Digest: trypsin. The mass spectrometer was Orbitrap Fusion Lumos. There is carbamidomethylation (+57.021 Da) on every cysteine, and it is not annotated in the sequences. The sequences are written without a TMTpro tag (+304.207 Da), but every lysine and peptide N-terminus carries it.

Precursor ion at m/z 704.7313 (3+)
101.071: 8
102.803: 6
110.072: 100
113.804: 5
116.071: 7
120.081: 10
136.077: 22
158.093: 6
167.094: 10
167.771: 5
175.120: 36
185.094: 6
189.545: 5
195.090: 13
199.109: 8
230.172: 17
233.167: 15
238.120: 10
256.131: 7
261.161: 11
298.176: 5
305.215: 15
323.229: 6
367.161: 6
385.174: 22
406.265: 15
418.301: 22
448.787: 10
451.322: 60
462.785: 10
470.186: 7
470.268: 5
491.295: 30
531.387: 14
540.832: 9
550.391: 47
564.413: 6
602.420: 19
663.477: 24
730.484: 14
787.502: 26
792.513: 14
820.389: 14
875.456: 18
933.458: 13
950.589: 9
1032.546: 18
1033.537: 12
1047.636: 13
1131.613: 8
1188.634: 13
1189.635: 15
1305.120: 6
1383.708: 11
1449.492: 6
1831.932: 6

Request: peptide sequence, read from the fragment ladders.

For the precursor at m/z 704.7313 in charge state 3+, the neutral mass is 2111.172 Da.

Reading from the C-terminal end, the y series starts at water plus a proton (19.018):
y1 175.120: +156.102 = R
y(n) 820.389: +645.269 = a gap (residues unknown)
y(n) 933.458: +113.069 = L/I
y(n) 1032.546: +99.088 = V
y(n) 1131.613: +99.067 = V
y(n) 1188.634: +57.021 = G
Intact peptide (MH+) less the final y ion: 923.55 = a gap (residues unknown)

b series from the N-terminal end, starting value H+ (1.007):
b1 418.301: +417.294 = L/I with the terminal +304.21
b2 531.387: +113.086 = L/I
b3 602.420: +71.033 = A
b4 730.484: +128.064 = Q
b5 787.502: +57.018 = G

Joining the ladders at b 787.502 and y 1188.634: 137.05 = H

Together the steps give LLAQGHGVVL[gap 645.269]R, with each open stretch written as its mass. Each L may be isoleucine.

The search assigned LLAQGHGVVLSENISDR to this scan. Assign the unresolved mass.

SENISD weighs 645.261, for the gap of 645.269.
Its calculated mass is 2111.166 Da, and the precursor gives 2111.172.

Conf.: 0.99
Explained peaks: immonium Q (101.07) | immonium H (110.07) | y(1)-NH3 (158.09) | internal-GH-CO (167.09) | y(1) (175.12) | internal-GH (195.09) | cleaved tag (305.22) | b(1) (418.30) | b(6)++ (462.79) | b(7)++ (491.30) | b(2) (531.39) | b(8)++ (540.83) | b(3) (602.42) | b(4) (730.48) | b(5) (787.50) | y(7) (820.39) | y(8) (933.46) | y(9) (1032.55) | y(10) (1131.61) | y(11) (1188.63) | y(11) 13C (1189.64)